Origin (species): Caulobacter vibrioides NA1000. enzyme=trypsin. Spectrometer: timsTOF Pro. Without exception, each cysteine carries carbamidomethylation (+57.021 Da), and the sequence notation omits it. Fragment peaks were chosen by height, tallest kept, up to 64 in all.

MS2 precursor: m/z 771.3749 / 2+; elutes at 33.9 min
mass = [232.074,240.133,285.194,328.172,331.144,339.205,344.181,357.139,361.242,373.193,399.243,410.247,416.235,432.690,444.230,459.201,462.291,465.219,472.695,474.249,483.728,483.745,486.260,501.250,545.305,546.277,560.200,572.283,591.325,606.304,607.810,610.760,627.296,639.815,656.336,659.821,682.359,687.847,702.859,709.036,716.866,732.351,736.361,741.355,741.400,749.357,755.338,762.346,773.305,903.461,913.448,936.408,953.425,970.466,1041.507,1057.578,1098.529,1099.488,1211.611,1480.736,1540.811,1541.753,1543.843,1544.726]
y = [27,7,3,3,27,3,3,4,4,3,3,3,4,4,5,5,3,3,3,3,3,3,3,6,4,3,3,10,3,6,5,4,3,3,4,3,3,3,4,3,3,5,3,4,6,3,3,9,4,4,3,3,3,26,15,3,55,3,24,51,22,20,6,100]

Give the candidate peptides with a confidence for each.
{"ACVIGAGCSGFTTIK": "high, 99%"}

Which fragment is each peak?
361.242 (y3); 462.291 (y4); 913.448 (y8); 970.466 (y9); 1041.507 (y10); 1098.529 (y11); 1211.611 (y12); 606.304 (y12^2); 232.074 (b2); 331.144 (b3); 444.230 (b4); 501.250 (b5); 572.283 (b6); 953.425 (y9-NH3); 416.235 (a4); 1541.753 (precursor); 373.193 (CVI internal)

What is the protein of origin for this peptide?
Trimethylamine monooxygenase (CCNA_00813, A0A0H3C5L9), residues 8 to 22.

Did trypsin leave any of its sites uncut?
None were missed.